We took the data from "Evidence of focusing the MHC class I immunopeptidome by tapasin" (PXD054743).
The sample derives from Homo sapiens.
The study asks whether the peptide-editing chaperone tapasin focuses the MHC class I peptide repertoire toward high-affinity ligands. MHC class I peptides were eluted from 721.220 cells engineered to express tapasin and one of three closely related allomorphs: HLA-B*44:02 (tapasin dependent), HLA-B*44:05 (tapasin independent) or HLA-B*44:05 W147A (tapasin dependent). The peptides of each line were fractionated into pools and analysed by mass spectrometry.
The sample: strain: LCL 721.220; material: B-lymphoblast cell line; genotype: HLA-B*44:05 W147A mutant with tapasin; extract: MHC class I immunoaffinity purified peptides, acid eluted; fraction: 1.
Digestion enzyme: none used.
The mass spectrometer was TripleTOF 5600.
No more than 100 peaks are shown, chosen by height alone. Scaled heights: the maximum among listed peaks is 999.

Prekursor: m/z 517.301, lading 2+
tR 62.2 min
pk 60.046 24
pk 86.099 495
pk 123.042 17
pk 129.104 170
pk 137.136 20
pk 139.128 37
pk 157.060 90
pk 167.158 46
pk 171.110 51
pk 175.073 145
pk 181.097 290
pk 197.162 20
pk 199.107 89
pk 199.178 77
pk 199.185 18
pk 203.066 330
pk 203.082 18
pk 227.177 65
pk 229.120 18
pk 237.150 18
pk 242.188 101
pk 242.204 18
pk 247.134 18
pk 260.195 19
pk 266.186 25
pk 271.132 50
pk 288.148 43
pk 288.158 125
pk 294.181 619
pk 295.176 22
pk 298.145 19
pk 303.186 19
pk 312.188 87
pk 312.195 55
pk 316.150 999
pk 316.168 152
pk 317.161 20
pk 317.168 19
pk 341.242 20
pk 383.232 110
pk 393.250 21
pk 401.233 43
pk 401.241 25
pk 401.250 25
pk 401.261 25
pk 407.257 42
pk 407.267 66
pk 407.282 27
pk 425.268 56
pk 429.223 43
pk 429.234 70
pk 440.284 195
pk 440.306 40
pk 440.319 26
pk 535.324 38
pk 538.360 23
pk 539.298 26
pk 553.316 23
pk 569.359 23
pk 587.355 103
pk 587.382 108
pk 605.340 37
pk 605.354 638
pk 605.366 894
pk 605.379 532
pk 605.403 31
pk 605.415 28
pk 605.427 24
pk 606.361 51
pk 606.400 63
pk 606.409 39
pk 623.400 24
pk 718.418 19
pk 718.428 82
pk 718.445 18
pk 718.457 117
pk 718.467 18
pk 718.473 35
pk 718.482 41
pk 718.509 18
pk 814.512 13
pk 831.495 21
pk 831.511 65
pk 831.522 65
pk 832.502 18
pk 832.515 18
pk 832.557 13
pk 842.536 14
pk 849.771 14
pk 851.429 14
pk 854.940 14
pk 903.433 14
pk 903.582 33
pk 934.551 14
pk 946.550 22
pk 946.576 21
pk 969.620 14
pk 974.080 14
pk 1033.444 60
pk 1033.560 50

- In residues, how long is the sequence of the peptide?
  9 residues in total.

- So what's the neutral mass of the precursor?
  It comes to 1032.587 Da, via (m/z − 1.00728) × 2.

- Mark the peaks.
  294.181 (y2 +KF) | 407.267 (y3 +I) | 605.366 (y5 +PT) | 303.186 (y5^2+) | 718.445 (y6 +I) | 203.066 (b2 +SD) | 316.150 (b3 +L) | 429.234 (b4 +I) | 587.355 (y5-H2O) | 814.512 (y7-NH3) | 175.073 (a2) | 288.158 (a3) | 401.241 (a4) | 181.097 (internal PT-H2O) | 199.107 (internal PT) | 227.177 (internal LI) | 229.120 (internal DL) | 242.188 (internal IK) | 440.284 (internal PTIK)

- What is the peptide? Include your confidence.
  SDLIPTIKF
Probability correct: 0.99
Next best: none found

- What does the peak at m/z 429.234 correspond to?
  The m/z 429.234 peak is b4, meaning the first 4 residues (SDLI), charge 1+.

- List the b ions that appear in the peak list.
  b2, b3 and b4.

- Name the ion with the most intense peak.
  The peak at m/z 316.150 belongs to b3, i.e. the first 3 residues (SDL), charge 1+.

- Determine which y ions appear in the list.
  y2, y3, y5 and y6.